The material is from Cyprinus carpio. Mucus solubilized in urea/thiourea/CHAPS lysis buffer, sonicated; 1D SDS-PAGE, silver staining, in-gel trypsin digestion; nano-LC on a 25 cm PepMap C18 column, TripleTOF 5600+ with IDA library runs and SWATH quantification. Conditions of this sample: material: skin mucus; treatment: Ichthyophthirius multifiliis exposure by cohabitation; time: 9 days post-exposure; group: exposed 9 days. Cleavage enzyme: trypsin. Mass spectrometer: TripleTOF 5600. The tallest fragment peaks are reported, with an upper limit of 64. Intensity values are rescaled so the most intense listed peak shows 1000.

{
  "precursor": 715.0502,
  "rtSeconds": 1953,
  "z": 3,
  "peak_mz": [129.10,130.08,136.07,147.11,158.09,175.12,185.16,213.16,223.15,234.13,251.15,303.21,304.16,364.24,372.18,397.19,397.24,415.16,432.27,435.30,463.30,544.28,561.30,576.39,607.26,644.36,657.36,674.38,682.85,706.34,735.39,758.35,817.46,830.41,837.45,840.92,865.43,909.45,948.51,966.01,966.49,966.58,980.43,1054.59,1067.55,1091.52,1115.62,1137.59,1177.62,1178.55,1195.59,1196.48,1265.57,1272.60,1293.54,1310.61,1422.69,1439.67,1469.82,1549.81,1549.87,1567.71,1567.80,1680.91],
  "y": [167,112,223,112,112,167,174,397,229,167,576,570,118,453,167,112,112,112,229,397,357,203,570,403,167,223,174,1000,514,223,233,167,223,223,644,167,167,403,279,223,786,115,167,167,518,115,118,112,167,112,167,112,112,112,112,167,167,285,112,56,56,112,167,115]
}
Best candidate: VILHLKEDQTEYIEEKR
How sure: 99%
PTMs: none; Formula: C95H155N25O31; Theoretical neutral mass: 2142.1321 Da; Share of listed intensity explained: 56%; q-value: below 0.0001; Observed mass: 2142.129 Da
Assignments:
* 175.12 = y1+
* 303.21 = y2+
* 561.30 = y4+
* 674.38 = y5+
* 837.45 = y6+
* 966.49 = y7+
* 1067.55 = y8+
* 1195.59 = y9+
* 1310.61 = y10+
* 1439.67 = y11+
* 840.92 = y13++
* 909.45 = y14++
* 966.01 = y15++
* 213.16 = b2+
* 463.30 = b4+
* 576.39 = b5+
* 735.39 = b12++
* 544.28 = y4-NH3+
* 657.36 = y5-NH3+
* 1178.55 = y9-NH3+
* 185.16 = a2+
* 223.15 = int(LH-CO)
* 251.15 = int(LH)
* 136.07 = Imm-Y